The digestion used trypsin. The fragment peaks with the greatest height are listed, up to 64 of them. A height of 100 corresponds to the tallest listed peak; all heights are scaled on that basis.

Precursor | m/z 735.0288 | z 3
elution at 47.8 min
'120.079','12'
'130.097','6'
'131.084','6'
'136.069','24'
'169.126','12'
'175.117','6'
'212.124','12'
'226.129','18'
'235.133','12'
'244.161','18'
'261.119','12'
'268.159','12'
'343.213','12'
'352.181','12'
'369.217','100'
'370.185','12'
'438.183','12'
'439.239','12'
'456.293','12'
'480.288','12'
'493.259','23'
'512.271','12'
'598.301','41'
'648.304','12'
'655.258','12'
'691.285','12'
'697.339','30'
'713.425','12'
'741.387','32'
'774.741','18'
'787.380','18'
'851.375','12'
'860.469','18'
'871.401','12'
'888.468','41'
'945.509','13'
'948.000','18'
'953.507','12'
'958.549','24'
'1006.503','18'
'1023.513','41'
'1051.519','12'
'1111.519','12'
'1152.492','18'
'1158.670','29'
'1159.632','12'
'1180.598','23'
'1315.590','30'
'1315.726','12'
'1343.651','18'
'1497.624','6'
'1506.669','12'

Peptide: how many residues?
The peptide is 18 residues long.

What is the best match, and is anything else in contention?
#1 RSVLGNNFYEYYVNDPPR - firm

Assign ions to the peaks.
120.079 immonium F | 175.117 y1 | 226.129 b2-H2O | 343.213 b3 | 369.217 y3 | 456.293 b4 | 598.301 y5 | 697.339 y6 | 741.387 b7 | 851.375 b14-H2O++ | 860.469 a8 | 888.468 b8 | 1006.503 y8-NH3 | 1023.513 y8 | 1051.519 b9 | 1152.492 y9 | 1180.598 b10 | 1315.590 y10 | 1343.651 b11 | 1506.669 b12

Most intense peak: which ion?
The signal at m/z 369.217 is annotated y3: the last 3 residues (PPR), charge 1+.